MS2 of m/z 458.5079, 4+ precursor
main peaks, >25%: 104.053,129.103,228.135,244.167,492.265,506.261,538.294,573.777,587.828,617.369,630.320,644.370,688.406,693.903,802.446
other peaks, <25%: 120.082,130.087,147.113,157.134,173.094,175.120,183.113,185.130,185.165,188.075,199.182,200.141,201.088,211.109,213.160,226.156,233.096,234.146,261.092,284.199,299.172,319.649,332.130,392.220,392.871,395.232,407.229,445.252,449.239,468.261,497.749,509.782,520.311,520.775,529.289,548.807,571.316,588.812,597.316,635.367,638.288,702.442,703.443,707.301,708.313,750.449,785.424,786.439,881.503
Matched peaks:
y1 +K 147.113
y2 +S 234.146
y4 +PH 468.261
y8 881.503
y9 2+ +H 509.782
y10 2+ +G 538.294
y11 2+ +V 587.828
y11 3+ 392.220
y12 2+ +L 644.370
y13 2+ +V 693.903
y14 2+ +L 750.449
b2 +ME 261.092
b3 +A 332.130
y1-H2O 129.103
y1-NH3 130.087
y10-H2O 2+ 529.289
y12-H2O 2+ 635.367
a2 233.096
ALV internal 284.199
imm M 104.053
Top candidate: MEALVLVGHGSRLPHSK
Confidence in the match: secure
PTMs: none | Molecular formula: C80H135N25O22S | Theoretical neutral mass: 1829.9934 Da | Precursor error: +4.9 ppm | Matched intensity: 32% | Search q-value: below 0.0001 | Organism: Methanococcus maripaludis | Measured neutral mass: 1830.002 Da | Residues the ladder does not order: M1-E2, G10-L13, P14-H15
Another precursor seems to contribute: LNAPLYPK/2 at m/z 458.27, with b2 228.135, y2 244.167, b3 299.172, y3 407.229, y5 617.369, y6 688.406, y7 802.446

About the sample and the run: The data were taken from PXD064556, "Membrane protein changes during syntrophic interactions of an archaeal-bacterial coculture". The study's record names Nitratidesulfovibrio vulgaris str. Hildenborough and Methanococcus maripaludis S2. Recorded for this sample: material: whole cells; medium: CCMA medium, anaerobic, 37 °C; time: stationary phase. Digestion of the proteins employed trypsin. Instrument: Orbitrap Exploris 480 (fragmentation by HCD).